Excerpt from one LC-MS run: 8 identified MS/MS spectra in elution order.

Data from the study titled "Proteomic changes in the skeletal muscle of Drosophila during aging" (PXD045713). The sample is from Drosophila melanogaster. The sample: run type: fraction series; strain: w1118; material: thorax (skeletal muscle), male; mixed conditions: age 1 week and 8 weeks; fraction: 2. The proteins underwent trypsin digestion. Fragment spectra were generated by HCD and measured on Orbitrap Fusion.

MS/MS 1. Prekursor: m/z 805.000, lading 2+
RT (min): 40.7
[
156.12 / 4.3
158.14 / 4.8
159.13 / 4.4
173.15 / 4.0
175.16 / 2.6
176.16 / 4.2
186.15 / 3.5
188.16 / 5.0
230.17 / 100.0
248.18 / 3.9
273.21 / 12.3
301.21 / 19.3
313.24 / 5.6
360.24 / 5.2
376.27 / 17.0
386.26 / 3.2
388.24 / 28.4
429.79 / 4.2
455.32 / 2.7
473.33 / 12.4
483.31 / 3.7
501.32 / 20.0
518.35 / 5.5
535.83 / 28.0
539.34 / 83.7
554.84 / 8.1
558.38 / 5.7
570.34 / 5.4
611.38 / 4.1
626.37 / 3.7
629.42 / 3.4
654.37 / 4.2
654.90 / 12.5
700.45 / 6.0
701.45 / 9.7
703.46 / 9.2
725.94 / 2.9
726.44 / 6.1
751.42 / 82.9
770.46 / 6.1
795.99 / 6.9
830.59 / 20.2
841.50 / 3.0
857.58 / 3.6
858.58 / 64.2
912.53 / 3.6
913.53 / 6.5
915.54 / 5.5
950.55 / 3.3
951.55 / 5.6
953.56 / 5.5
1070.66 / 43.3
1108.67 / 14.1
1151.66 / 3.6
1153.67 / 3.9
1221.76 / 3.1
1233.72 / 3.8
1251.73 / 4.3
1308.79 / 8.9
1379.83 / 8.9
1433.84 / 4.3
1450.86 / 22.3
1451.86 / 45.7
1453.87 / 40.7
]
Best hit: (tmt)-ASIK(tmt)PDYK(tmt)
Match confidence: 99%
Fragment annotation:
[
156.12 / 4.3 <?>
158.14 / 4.8 <?>
159.13 / 4.4 <?>
173.15 / 4.0 <?>
175.16 / 2.6 <?>
176.16 / 4.2 <?>
186.15 / 3.5 <?>
188.16 / 5.0 <?>
230.17 / 100.0 <whole tag>
248.18 / 3.9 <?>
273.21 / 12.3 <a(1)>
301.21 / 19.3 <b(1)>
313.24 / 5.6 <?>
360.24 / 5.2 <a(2)>
376.27 / 17.0 <y(1)>
386.26 / 3.2 <?>
388.24 / 28.4 <b(2)>
429.79 / 4.2 <b(4)(2+)>
455.32 / 2.7 <internal K(tmt)P>
473.33 / 12.4 <a(3)>
483.31 / 3.7 <b(3)-H2O>
501.32 / 20.0 <b(3)>
518.35 / 5.5 <?>
535.83 / 28.0 <b(6)(2+)>
539.34 / 83.7 <y(2)>
554.84 / 8.1 <y(5)(2+)>
558.38 / 5.7 <internal SIK(tmt)>
570.34 / 5.4 <internal K(tmt)PD>
611.38 / 4.1 <y(6)(2+)>
626.37 / 3.7 <?>
629.42 / 3.4 <?>
654.37 / 4.2 <y(3)>
654.90 / 12.5 <y(7)(2+)>
700.45 / 6.0 <?>
701.45 / 9.7 <?>
703.46 / 9.2 <?>
725.94 / 2.9 <?>
726.44 / 6.1 <?>
751.42 / 82.9 <y(4)>
770.46 / 6.1 <?>
795.99 / 6.9 <precursor-H2O(2+)>
830.59 / 20.2 <a(4)>
841.50 / 3.0 <?>
857.58 / 3.6 <?>
858.58 / 64.2 <b(4)>
912.53 / 3.6 <?>
913.53 / 6.5 <?>
915.54 / 5.5 <?>
950.55 / 3.3 <?>
951.55 / 5.6 <?>
953.56 / 5.5 <?>
1070.66 / 43.3 <b(6)>
1108.67 / 14.1 <y(5)>
1151.66 / 3.6 <?>
1153.67 / 3.9 <?>
1221.76 / 3.1 <y(6)>
1233.72 / 3.8 <b(7)>
1251.73 / 4.3 <?>
1308.79 / 8.9 <y(7)>
1379.83 / 8.9 <?>
1433.84 / 4.3 <?>
1450.86 / 22.3 <?>
1451.86 / 45.7 <?>
1453.87 / 40.7 <?>
]

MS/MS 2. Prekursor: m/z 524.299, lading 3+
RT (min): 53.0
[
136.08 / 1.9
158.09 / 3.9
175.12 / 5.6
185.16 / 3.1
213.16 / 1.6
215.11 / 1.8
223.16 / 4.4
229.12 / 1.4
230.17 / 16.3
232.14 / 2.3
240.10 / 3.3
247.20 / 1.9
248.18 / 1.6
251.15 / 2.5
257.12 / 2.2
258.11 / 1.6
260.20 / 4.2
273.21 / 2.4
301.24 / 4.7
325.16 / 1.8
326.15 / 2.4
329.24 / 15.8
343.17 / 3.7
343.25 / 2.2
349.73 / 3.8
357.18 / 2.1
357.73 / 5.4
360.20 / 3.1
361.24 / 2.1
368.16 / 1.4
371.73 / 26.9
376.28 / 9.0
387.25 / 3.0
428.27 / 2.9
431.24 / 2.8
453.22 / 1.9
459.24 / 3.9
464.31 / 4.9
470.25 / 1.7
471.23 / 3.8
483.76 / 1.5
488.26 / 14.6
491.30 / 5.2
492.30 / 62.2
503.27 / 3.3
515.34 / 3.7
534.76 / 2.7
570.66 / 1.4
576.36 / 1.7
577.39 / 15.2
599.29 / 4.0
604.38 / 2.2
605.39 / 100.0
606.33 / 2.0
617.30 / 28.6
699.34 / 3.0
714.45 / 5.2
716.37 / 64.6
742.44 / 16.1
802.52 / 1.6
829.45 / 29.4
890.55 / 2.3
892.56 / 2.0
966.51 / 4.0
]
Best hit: (tmt)-VYIHIVEQQGR
Match confidence: 99%
Fragment annotation:
[
136.08 / 1.9 <immonium Y>
158.09 / 3.9 <y(1)-NH3>
175.12 / 5.6 <y(1)>
185.16 / 3.1 <internal IV-CO>
213.16 / 1.6 <internal IV>
215.11 / 1.8 <y(2)-NH3>
223.16 / 4.4 <internal IH-CO>
229.12 / 1.4 <internal VE>
230.17 / 16.3 <whole tag>
232.14 / 2.3 <y(2)>
240.10 / 3.3 <internal EQ-H2O>
247.20 / 1.9 <?>
248.18 / 1.6 <?>
251.15 / 2.5 <internal IH>
257.12 / 2.2 <internal QQ>
258.11 / 1.6 <internal EQ>
260.20 / 4.2 <?>
273.21 / 2.4 <?>
301.24 / 4.7 <a(1)>
325.16 / 1.8 <?>
326.15 / 2.4 <?>
329.24 / 15.8 <b(1)>
343.17 / 3.7 <y(3)-NH3>
343.25 / 2.2 <?>
349.73 / 3.8 <?>
357.18 / 2.1 <internal VEQ>
357.73 / 5.4 <?>
360.20 / 3.1 <y(3)>
361.24 / 2.1 <?>
368.16 / 1.4 <?>
371.73 / 26.9 <b(4)(2+)>
376.28 / 9.0 <?>
387.25 / 3.0 <?>
428.27 / 2.9 <b(5)(2+)>
431.24 / 2.8 <?>
453.22 / 1.9 <?>
459.24 / 3.9 <?>
464.31 / 4.9 <a(2)>
470.25 / 1.7 <y(4)-H2O>
471.23 / 3.8 <y(4)-NH3>
483.76 / 1.5 <y(8)(2+)>
488.26 / 14.6 <y(4)>
491.30 / 5.2 <?>
492.30 / 62.2 <b(2)>
503.27 / 3.3 <?>
515.34 / 3.7 <?>
534.76 / 2.7 <?>
570.66 / 1.4 <?>
576.36 / 1.7 <?>
577.39 / 15.2 <a(3)>
599.29 / 4.0 <y(5)-H2O>
604.38 / 2.2 <?>
605.39 / 100.0 <b(3)>
606.33 / 2.0 <?>
617.30 / 28.6 <y(5)>
699.34 / 3.0 <y(6)-NH3>
714.45 / 5.2 <a(4)>
716.37 / 64.6 <y(6)>
742.44 / 16.1 <b(4)>
802.52 / 1.6 <?>
829.45 / 29.4 <y(7)>
890.55 / 2.3 <?>
892.56 / 2.0 <?>
966.51 / 4.0 <y(8)>
]

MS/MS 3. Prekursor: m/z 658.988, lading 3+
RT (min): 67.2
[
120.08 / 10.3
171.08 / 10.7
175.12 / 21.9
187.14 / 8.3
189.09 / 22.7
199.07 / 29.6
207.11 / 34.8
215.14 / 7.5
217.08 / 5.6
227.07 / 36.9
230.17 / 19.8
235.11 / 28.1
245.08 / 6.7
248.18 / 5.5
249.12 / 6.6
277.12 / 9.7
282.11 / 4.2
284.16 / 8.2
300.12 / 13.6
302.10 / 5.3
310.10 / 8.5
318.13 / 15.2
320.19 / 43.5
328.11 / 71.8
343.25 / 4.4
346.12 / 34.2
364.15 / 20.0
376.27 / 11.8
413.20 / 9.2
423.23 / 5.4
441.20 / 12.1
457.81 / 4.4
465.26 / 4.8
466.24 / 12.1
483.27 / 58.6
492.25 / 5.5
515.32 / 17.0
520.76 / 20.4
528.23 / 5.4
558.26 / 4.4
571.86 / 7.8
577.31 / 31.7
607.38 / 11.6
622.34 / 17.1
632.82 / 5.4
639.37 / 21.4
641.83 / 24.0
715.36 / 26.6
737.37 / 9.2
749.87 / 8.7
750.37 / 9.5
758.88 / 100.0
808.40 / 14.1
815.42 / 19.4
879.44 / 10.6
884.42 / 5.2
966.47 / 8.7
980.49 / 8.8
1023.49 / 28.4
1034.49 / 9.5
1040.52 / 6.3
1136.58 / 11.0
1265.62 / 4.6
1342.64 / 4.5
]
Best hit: (ac)-SDTISFELGSAADRPPNR
Match confidence: 99%
Fragment annotation:
[
120.08 / 10.3 <immonium F>
171.08 / 10.7 <?>
175.12 / 21.9 <y(1)>
187.14 / 8.3 <internal TI-CO>
189.09 / 22.7 <?>
199.07 / 29.6 <?>
207.11 / 34.8 <internal SF-CO>
215.14 / 7.5 <internal TI>
217.08 / 5.6 <a(2)>
227.07 / 36.9 <b(2)-H2O>
230.17 / 19.8 <?>
235.11 / 28.1 <internal SF>
245.08 / 6.7 <b(2)>
248.18 / 5.5 <?>
249.12 / 6.6 <internal FE-CO>
277.12 / 9.7 <internal FE>
282.11 / 4.2 <?>
284.16 / 8.2 <?>
300.12 / 13.6 <?>
302.10 / 5.3 <?>
310.10 / 8.5 <?>
318.13 / 15.2 <a(3)>
320.19 / 43.5 <y(5)(2+)>
328.11 / 71.8 <b(3)-H2O>
343.25 / 4.4 <?>
346.12 / 34.2 <b(3)>
364.15 / 20.0 <internal SFE>
376.27 / 11.8 <?>
413.20 / 9.2 <?>
423.23 / 5.4 <?>
441.20 / 12.1 <b(4)-H2O>
457.81 / 4.4 <?>
465.26 / 4.8 <y(4)-H2O>
466.24 / 12.1 <y(4)-NH3>
483.27 / 58.6 <y(4)>
492.25 / 5.5 <y(9)(2+)>
515.32 / 17.0 <?>
520.76 / 20.4 <y(10)(2+)>
528.23 / 5.4 <b(5)-H2O>
558.26 / 4.4 <?>
571.86 / 7.8 <?>
577.31 / 31.7 <y(11)(2+)>
607.38 / 11.6 <?>
622.34 / 17.1 <y(5)-NH3>
632.82 / 5.4 <y(12)-H2O(2+)>
639.37 / 21.4 <y(5)>
641.83 / 24.0 <y(12)(2+)>
715.36 / 26.6 <y(13)(2+)>
737.37 / 9.2 <y(6)-NH3>
749.87 / 8.7 <y(14)-H2O(2+)>
750.37 / 9.5 <y(14)-NH3(2+)>
758.88 / 100.0 <y(14)(2+)>
808.40 / 14.1 <y(7)-NH3>
815.42 / 19.4 <y(15)(2+)>
879.44 / 10.6 <y(8)-NH3>
884.42 / 5.2 <?>
966.47 / 8.7 <y(9)-NH3>
980.49 / 8.8 <?>
1023.49 / 28.4 <y(10)-NH3>
1034.49 / 9.5 <?>
1040.52 / 6.3 <y(10)>
1136.58 / 11.0 <y(11)-NH3>
1265.62 / 4.6 <y(12)-NH3>
1342.64 / 4.5 <?>
]

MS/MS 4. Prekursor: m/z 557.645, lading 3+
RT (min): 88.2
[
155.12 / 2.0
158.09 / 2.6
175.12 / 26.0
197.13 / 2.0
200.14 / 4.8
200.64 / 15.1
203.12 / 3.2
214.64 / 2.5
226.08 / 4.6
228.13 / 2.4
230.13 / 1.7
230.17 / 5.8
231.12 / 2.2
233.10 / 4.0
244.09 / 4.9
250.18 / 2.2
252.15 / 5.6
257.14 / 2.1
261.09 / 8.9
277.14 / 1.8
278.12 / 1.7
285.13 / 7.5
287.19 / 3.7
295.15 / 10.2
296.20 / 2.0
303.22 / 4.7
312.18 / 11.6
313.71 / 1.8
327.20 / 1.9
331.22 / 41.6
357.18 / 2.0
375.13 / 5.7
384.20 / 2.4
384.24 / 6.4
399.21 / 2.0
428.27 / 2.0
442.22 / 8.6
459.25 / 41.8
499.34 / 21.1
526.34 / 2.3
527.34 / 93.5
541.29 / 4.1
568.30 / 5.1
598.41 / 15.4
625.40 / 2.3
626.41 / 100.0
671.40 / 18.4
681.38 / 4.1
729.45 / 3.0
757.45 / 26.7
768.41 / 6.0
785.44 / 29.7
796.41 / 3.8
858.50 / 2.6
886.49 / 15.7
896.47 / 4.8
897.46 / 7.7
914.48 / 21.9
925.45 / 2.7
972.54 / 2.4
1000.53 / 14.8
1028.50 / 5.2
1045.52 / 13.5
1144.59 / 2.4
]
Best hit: (tmt)-TPVVMENLVFHR
Match confidence: 99%
Fragment annotation:
[
155.12 / 2.0 <?>
158.09 / 2.6 <y(1)-NH3>
175.12 / 26.0 <y(1)>
197.13 / 2.0 <internal PV>
200.14 / 4.8 <internal NL-CO>
200.64 / 15.1 <?>
203.12 / 3.2 <internal VM-CO>
214.64 / 2.5 <?>
226.08 / 4.6 <internal EN-H2O>
228.13 / 2.4 <internal NL>
230.13 / 1.7 <y(3)(2+)>
230.17 / 5.8 <whole tag>
231.12 / 2.2 <internal VM>
233.10 / 4.0 <internal ME-CO>
244.09 / 4.9 <internal EN>
250.18 / 2.2 <?>
252.15 / 5.6 <?>
257.14 / 2.1 <internal FH-CO>
261.09 / 8.9 <internal ME>
277.14 / 1.8 <?>
278.12 / 1.7 <?>
285.13 / 7.5 <internal FH>
287.19 / 3.7 <?>
295.15 / 10.2 <y(2)-NH3>
296.20 / 2.0 <internal PVV>
303.22 / 4.7 <a(1)>
312.18 / 11.6 <y(2)>
313.71 / 1.8 <?>
327.20 / 1.9 <internal NLV>
331.22 / 41.6 <b(1)>
357.18 / 2.0 <internal ENL>
375.13 / 5.7 <internal MEN>
384.20 / 2.4 <internal VFH>
384.24 / 6.4 <?>
399.21 / 2.0 <?>
428.27 / 2.0 <b(2)>
442.22 / 8.6 <y(3)-NH3>
459.25 / 41.8 <y(3)>
499.34 / 21.1 <a(3)>
526.34 / 2.3 <?>
527.34 / 93.5 <b(3)>
541.29 / 4.1 <y(4)-NH3>
568.30 / 5.1 <?>
598.41 / 15.4 <a(4)>
625.40 / 2.3 <?>
626.41 / 100.0 <b(4)>
671.40 / 18.4 <y(5)>
681.38 / 4.1 <?>
729.45 / 3.0 <a(5)>
757.45 / 26.7 <b(5)>
768.41 / 6.0 <y(6)-NH3>
785.44 / 29.7 <y(6)>
796.41 / 3.8 <?>
858.50 / 2.6 <a(6)>
886.49 / 15.7 <b(6)>
896.47 / 4.8 <y(7)-H2O>
897.46 / 7.7 <y(7)-NH3>
914.48 / 21.9 <y(7)>
925.45 / 2.7 <?>
972.54 / 2.4 <a(7)>
1000.53 / 14.8 <b(7)>
1028.50 / 5.2 <y(8)-NH3>
1045.52 / 13.5 <y(8)>
1144.59 / 2.4 <y(9)>
]

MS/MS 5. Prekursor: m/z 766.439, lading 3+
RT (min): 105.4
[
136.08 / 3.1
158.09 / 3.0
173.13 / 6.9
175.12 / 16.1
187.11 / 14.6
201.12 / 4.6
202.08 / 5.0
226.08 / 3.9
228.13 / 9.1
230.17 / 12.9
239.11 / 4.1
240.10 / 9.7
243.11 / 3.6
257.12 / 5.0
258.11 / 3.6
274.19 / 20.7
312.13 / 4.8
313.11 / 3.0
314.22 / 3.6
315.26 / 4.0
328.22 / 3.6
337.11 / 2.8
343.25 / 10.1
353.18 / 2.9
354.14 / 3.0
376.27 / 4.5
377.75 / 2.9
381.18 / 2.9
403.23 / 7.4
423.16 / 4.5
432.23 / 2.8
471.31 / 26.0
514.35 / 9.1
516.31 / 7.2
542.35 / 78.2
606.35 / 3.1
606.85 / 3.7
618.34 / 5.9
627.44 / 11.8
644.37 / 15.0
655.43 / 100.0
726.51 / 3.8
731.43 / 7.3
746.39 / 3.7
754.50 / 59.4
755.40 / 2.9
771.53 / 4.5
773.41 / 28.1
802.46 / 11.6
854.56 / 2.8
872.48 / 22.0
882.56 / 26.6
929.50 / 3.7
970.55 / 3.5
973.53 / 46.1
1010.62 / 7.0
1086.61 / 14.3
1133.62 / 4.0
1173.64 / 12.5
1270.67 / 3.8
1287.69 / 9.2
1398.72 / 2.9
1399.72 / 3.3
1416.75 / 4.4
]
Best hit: (tmt)-LQAIVQQNSLTVEQLEVR
Match confidence: 99%
Fragment annotation:
[
136.08 / 3.1 <?>
158.09 / 3.0 <y(1)-NH3>
173.13 / 6.9 <internal SL-CO>
175.12 / 16.1 <y(1)>
187.11 / 14.6 <?>
201.12 / 4.6 <internal SL>
202.08 / 5.0 <internal NS>
226.08 / 3.9 <?>
228.13 / 9.1 <internal VQ>
230.17 / 12.9 <whole tag>
239.11 / 4.1 <?>
240.10 / 9.7 <internal EQ-H2O>
243.11 / 3.6 <internal QN>
257.12 / 5.0 <internal QQ>
258.11 / 3.6 <internal EQ>
274.19 / 20.7 <y(2)>
312.13 / 4.8 <?>
313.11 / 3.0 <?>
314.22 / 3.6 <?>
315.26 / 4.0 <a(1)>
328.22 / 3.6 <?>
337.11 / 2.8 <?>
343.25 / 10.1 <b(1)>
353.18 / 2.9 <?>
354.14 / 3.0 <?>
376.27 / 4.5 <?>
377.75 / 2.9 <?>
381.18 / 2.9 <?>
403.23 / 7.4 <y(3)>
423.16 / 4.5 <?>
432.23 / 2.8 <?>
471.31 / 26.0 <b(2)>
514.35 / 9.1 <a(3)>
516.31 / 7.2 <y(4)>
542.35 / 78.2 <b(3)>
606.35 / 3.1 <?>
606.85 / 3.7 <?>
618.34 / 5.9 <?>
627.44 / 11.8 <a(4)>
644.37 / 15.0 <y(5)>
655.43 / 100.0 <b(4)>
726.51 / 3.8 <a(5)>
731.43 / 7.3 <?>
746.39 / 3.7 <?>
754.50 / 59.4 <b(5)>
755.40 / 2.9 <y(6)-H2O>
771.53 / 4.5 <?>
773.41 / 28.1 <y(6)>
802.46 / 11.6 <?>
854.56 / 2.8 <a(6)>
872.48 / 22.0 <y(7)>
882.56 / 26.6 <b(6)>
929.50 / 3.7 <?>
970.55 / 3.5 <?>
973.53 / 46.1 <y(8)>
1010.62 / 7.0 <b(7)>
1086.61 / 14.3 <y(9)>
1133.62 / 4.0 <?>
1173.64 / 12.5 <y(10)>
1270.67 / 3.8 <y(11)-NH3>
1287.69 / 9.2 <y(11)>
1398.72 / 2.9 <y(12)-NH3>
1399.72 / 3.3 <y(12)-NH3+i>
1416.75 / 4.4 <?>
]

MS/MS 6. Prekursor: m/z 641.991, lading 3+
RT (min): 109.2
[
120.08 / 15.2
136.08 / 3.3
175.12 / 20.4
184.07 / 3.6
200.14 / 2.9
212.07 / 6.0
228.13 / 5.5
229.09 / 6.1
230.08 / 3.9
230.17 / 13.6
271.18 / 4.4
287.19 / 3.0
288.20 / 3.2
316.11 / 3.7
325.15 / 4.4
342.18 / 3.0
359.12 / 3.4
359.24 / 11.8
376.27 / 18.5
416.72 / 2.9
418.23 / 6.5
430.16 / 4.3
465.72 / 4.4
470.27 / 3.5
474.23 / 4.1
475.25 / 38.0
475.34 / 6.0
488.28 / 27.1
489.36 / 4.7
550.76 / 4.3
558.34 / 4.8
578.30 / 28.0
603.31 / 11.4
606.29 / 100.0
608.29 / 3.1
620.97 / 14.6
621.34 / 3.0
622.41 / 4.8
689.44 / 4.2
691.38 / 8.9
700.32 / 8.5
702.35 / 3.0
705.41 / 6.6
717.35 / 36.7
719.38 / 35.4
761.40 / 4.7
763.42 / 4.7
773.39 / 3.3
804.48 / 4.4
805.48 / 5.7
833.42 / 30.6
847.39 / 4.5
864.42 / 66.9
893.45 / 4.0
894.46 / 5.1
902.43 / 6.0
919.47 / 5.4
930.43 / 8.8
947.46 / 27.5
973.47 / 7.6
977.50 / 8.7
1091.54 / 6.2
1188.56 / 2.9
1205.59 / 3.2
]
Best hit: (tmt)-GMGMINNLFNDEAIR
Match confidence: 99%
Fragment annotation:
[
120.08 / 15.2 <immonium F>
136.08 / 3.3 <?>
175.12 / 20.4 <y(1)>
184.07 / 3.6 <?>
200.14 / 2.9 <internal IN-CO>
212.07 / 6.0 <?>
228.13 / 5.5 <internal IN>
229.09 / 6.1 <internal NN>
230.08 / 3.9 <internal ND>
230.17 / 13.6 <whole tag>
271.18 / 4.4 <y(2)-NH3>
287.19 / 3.0 <b(1)>
288.20 / 3.2 <y(2)>
316.11 / 3.7 <internal DEA>
325.15 / 4.4 <?>
342.18 / 3.0 <internal INN>
359.12 / 3.4 <internal NDE>
359.24 / 11.8 <y(3)>
376.27 / 18.5 <?>
416.72 / 2.9 <?>
418.23 / 6.5 <b(2)>
430.16 / 4.3 <internal NDEA>
465.72 / 4.4 <?>
470.27 / 3.5 <y(4)-H2O>
474.23 / 4.1 <?>
475.25 / 38.0 <b(3)>
475.34 / 6.0 <?>
488.28 / 27.1 <y(4)>
489.36 / 4.7 <?>
550.76 / 4.3 <?>
558.34 / 4.8 <?>
578.30 / 28.0 <a(4)>
603.31 / 11.4 <y(5)>
606.29 / 100.0 <b(4)>
608.29 / 3.1 <?>
620.97 / 14.6 <?>
621.34 / 3.0 <?>
622.41 / 4.8 <?>
689.44 / 4.2 <?>
691.38 / 8.9 <a(5)>
700.32 / 8.5 <y(6)-NH3>
702.35 / 3.0 <?>
705.41 / 6.6 <?>
717.35 / 36.7 <y(6)>
719.38 / 35.4 <b(5)>
761.40 / 4.7 <?>
763.42 / 4.7 <?>
773.39 / 3.3 <?>
804.48 / 4.4 <?>
805.48 / 5.7 <?>
833.42 / 30.6 <b(6)>
847.39 / 4.5 <y(7)-NH3>
864.42 / 66.9 <y(7)>
893.45 / 4.0 <?>
894.46 / 5.1 <?>
902.43 / 6.0 <?>
919.47 / 5.4 <a(7)>
930.43 / 8.8 <b(7)-NH3>
947.46 / 27.5 <b(7)>
973.47 / 7.6 <?>
977.50 / 8.7 <y(8)>
1091.54 / 6.2 <y(9)>
1188.56 / 2.9 <y(10)-NH3>
1205.59 / 3.2 <y(10)>
]

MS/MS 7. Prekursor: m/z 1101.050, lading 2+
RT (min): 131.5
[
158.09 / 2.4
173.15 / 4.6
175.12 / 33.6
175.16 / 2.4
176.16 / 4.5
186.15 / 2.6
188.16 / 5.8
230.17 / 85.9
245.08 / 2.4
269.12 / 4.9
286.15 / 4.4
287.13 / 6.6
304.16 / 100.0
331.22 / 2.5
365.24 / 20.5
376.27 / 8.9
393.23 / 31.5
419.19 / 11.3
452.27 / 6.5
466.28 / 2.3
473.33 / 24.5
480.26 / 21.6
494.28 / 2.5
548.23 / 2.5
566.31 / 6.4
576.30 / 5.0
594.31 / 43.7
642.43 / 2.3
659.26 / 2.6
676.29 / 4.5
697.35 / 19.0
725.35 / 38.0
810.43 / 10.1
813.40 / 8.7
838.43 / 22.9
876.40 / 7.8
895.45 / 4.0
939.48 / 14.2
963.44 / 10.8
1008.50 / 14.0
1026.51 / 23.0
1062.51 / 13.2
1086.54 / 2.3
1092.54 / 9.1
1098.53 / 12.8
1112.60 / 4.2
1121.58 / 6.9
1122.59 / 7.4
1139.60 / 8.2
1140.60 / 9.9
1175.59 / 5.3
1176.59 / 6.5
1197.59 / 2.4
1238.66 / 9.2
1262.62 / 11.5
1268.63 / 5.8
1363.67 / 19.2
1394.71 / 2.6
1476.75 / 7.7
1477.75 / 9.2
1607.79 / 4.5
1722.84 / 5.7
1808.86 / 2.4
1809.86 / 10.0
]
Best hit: (tmt)-YSNMLTSIVSSLQEDER
Match confidence: 99%
Fragment annotation:
[
158.09 / 2.4 <y(1)-NH3>
173.15 / 4.6 <?>
175.12 / 33.6 <y(1)>
175.16 / 2.4 <?>
176.16 / 4.5 <?>
186.15 / 2.6 <?>
188.16 / 5.8 <?>
230.17 / 85.9 <whole tag>
245.08 / 2.4 <internal ED>
269.12 / 4.9 <?>
286.15 / 4.4 <y(2)-H2O>
287.13 / 6.6 <y(2)-NH3>
304.16 / 100.0 <y(2)>
331.22 / 2.5 <?>
365.24 / 20.5 <a(1)>
376.27 / 8.9 <?>
393.23 / 31.5 <b(1)>
419.19 / 11.3 <y(3)>
452.27 / 6.5 <a(2)>
466.28 / 2.3 <?>
473.33 / 24.5 <?>
480.26 / 21.6 <b(2)>
494.28 / 2.5 <?>
548.23 / 2.5 <y(4)>
566.31 / 6.4 <a(3)>
576.30 / 5.0 <b(3)-H2O>
594.31 / 43.7 <b(3)>
642.43 / 2.3 <?>
659.26 / 2.6 <y(5)-NH3>
676.29 / 4.5 <y(5)>
697.35 / 19.0 <a(4)>
725.35 / 38.0 <b(4)>
810.43 / 10.1 <a(5)>
813.40 / 8.7 <?>
838.43 / 22.9 <b(5)>
876.40 / 7.8 <y(7)>
895.45 / 4.0 <?>
939.48 / 14.2 <b(6)>
963.44 / 10.8 <y(8)>
1008.50 / 14.0 <b(7)-H2O>
1026.51 / 23.0 <b(7)>
1062.51 / 13.2 <y(9)>
1086.54 / 2.3 <?>
1092.54 / 9.1 <precursor-NH3(2+)>
1098.53 / 12.8 <?>
1112.60 / 4.2 <?>
1121.58 / 6.9 <b(8)-H2O>
1122.59 / 7.4 <b(8)-H2O+i>
1139.60 / 8.2 <b(8)>
1140.60 / 9.9 <b(8)+i>
1175.59 / 5.3 <y(10)>
1176.59 / 6.5 <y(10)+i>
1197.59 / 2.4 <?>
1238.66 / 9.2 <b(9)>
1262.62 / 11.5 <y(11)>
1268.63 / 5.8 <?>
1363.67 / 19.2 <y(12)>
1394.71 / 2.6 <b(11)-H2O>
1476.75 / 7.7 <y(13)>
1477.75 / 9.2 <y(13)+i>
1607.79 / 4.5 <y(14)>
1722.84 / 5.7 <?>
1808.86 / 2.4 <y(16)>
1809.86 / 10.0 <?>
]

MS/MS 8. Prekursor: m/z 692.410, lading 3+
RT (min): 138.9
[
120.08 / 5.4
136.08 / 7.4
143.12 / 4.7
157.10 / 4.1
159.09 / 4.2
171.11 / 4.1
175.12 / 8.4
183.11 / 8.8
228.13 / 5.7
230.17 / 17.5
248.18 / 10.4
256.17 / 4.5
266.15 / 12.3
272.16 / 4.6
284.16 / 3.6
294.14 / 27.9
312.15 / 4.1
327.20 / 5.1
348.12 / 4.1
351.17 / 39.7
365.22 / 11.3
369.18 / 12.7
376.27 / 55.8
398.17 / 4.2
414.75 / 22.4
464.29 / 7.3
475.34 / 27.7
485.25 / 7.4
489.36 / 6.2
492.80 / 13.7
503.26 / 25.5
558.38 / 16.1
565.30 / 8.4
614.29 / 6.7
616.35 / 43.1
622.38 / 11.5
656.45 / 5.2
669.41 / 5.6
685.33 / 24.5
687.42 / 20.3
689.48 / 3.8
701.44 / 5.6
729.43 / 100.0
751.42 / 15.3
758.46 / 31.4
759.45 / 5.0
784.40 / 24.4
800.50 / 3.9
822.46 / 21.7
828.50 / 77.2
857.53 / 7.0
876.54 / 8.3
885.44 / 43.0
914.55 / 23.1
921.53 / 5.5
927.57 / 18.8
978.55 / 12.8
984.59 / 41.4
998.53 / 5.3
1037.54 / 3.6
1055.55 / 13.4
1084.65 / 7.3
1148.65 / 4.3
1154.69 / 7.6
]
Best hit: (tmt)-SADILVVGIGVAEM(ox)VK(tmt)
Match confidence: 99%
Fragment annotation:
[
120.08 / 5.4 <?>
136.08 / 7.4 <?>
143.12 / 4.7 <internal GI-CO>
157.10 / 4.1 <internal VG>
159.09 / 4.2 <?>
171.11 / 4.1 <internal GI>
175.12 / 8.4 <?>
183.11 / 8.8 <?>
228.13 / 5.7 <internal GIG>
230.17 / 17.5 <whole tag>
248.18 / 10.4 <?>
256.17 / 4.5 <internal VVG>
266.15 / 12.3 <?>
272.16 / 4.6 <?>
284.16 / 3.6 <?>
294.14 / 27.9 <?>
312.15 / 4.1 <?>
327.20 / 5.1 <internal VGIG>
348.12 / 4.1 <internal AEM(ox)>
351.17 / 39.7 <?>
365.22 / 11.3 <?>
369.18 / 12.7 <?>
376.27 / 55.8 <y(1)>
398.17 / 4.2 <?>
414.75 / 22.4 <?>
464.29 / 7.3 <?>
475.34 / 27.7 <y(2)>
485.25 / 7.4 <?>
489.36 / 6.2 <?>
492.80 / 13.7 <?>
503.26 / 25.5 <b(3)>
558.38 / 16.1 <y(3)-CH4SO>
565.30 / 8.4 <?>
614.29 / 6.7 <?>
616.35 / 43.1 <b(4)>
622.38 / 11.5 <y(3)>
656.45 / 5.2 <?>
669.41 / 5.6 <?>
685.33 / 24.5 <?>
687.42 / 20.3 <y(4)-CH4SO>
689.48 / 3.8 <?>
701.44 / 5.6 <a(5)>
729.43 / 100.0 <b(5)>
751.42 / 15.3 <y(4)>
758.46 / 31.4 <y(5)-CH4SO>
759.45 / 5.0 <?>
784.40 / 24.4 <?>
800.50 / 3.9 <a(6)>
822.46 / 21.7 <y(5)>
828.50 / 77.2 <b(6)>
857.53 / 7.0 <y(6)-CH4SO>
876.54 / 8.3 <?>
885.44 / 43.0 <?>
914.55 / 23.1 <y(7)-CH4SO>
921.53 / 5.5 <y(6)>
927.57 / 18.8 <b(7)>
978.55 / 12.8 <y(7)>
984.59 / 41.4 <b(8)>
998.53 / 5.3 <?>
1037.54 / 3.6 <?>
1055.55 / 13.4 <?>
1084.65 / 7.3 <y(9)-CH4SO>
1148.65 / 4.3 <y(9)>
1154.69 / 7.6 <b(10)>
]